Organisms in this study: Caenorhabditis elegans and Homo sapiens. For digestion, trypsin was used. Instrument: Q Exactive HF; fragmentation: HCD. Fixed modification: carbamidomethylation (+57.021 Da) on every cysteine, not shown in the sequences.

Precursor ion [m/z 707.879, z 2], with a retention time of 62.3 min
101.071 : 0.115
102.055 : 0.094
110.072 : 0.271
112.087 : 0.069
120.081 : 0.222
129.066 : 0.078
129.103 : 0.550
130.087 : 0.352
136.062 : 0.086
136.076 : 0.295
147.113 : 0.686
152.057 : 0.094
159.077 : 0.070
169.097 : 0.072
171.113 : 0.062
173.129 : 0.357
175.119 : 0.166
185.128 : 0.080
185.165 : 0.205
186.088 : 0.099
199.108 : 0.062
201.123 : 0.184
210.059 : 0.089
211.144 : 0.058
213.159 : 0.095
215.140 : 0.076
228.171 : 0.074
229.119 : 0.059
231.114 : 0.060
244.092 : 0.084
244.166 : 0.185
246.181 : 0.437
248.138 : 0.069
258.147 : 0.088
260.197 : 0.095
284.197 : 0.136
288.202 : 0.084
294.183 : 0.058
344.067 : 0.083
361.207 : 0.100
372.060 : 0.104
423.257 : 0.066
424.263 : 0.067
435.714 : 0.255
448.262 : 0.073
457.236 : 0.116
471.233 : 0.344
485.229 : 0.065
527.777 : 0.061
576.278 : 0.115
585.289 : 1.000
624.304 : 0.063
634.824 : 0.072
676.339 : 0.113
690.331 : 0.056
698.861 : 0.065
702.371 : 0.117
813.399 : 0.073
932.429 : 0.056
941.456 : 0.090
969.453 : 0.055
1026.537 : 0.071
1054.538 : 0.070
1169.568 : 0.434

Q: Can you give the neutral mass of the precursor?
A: Neutral mass: 1413.743 Da; formula: (m/z − 1.00728) × 2.

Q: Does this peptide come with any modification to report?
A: The answer is no.

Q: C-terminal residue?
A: Lysine (K).

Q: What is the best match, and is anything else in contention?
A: SLGFRDHGAIDVK
Estimated confidence: 99%

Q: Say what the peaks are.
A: 101.071: int GA-CO; 110.072: imm. H; 112.087: imm. R-NH3; 120.081: imm. F; 129.066: int GA; 129.103: y1-H2O; 130.087: y1-NH3; 147.113: y1; 171.113: int LG; 173.129: a2; 185.128: int AI; 201.123: b2; 228.171: y2-H2O; 229.119: int ID; 246.181: y2; 258.147: b3; 361.207: y3; 435.714: b8^2; 471.233: b9^2; 527.777: b10^2; 576.278: b11-H2O^2; 585.289: b11^2; 634.824: b12^2; 676.339: b6; 698.861: p-H2O^2; 813.399: b7; 941.456: b9; 1054.538: b10; 1169.568: b11

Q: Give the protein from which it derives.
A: Putative phospholipase B-like 1 (Y37D8A.2, Q9XWV2, Caenorhabditis elegans), residues 480 to 492.